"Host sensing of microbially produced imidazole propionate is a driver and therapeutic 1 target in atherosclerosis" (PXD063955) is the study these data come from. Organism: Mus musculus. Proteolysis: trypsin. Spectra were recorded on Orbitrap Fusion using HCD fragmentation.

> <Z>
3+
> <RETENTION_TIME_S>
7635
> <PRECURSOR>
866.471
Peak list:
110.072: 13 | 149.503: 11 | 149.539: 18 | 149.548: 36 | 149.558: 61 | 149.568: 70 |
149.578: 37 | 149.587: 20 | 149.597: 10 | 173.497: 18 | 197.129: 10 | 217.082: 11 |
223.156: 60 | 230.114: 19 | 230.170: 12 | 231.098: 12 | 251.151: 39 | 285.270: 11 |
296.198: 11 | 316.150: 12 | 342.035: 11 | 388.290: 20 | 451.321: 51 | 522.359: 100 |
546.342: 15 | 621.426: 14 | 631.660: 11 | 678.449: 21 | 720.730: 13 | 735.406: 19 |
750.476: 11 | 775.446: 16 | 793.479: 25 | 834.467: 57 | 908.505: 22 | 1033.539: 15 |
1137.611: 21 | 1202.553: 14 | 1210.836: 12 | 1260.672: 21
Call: HIPVVTQGSNVQSLTQDDGVAK[TMTpro] - near certain
Mods: a TMTpro tag on K22 | Calculated monoisotopic mass: 2596.3781 Da | Bond coverage: 12 of 21 | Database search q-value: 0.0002 | From protein: Complement C3 (C3, Q2UVX4) | Residues: 385-406 | Organism: Bos taurus
Peak identities: 110.072 imm(H), 197.129 internal-PV, 223.156 a2, 230.114 internal-TQ, 251.151 b2, 296.198 internal-PVV, 451.321 y1, 522.359 y2, 546.342 b5, 621.426 y3, 678.449 y4, 775.446 b7, 793.479 y5, 908.505 y6, 1033.539 b10, 1137.611 y8, 1260.672 b12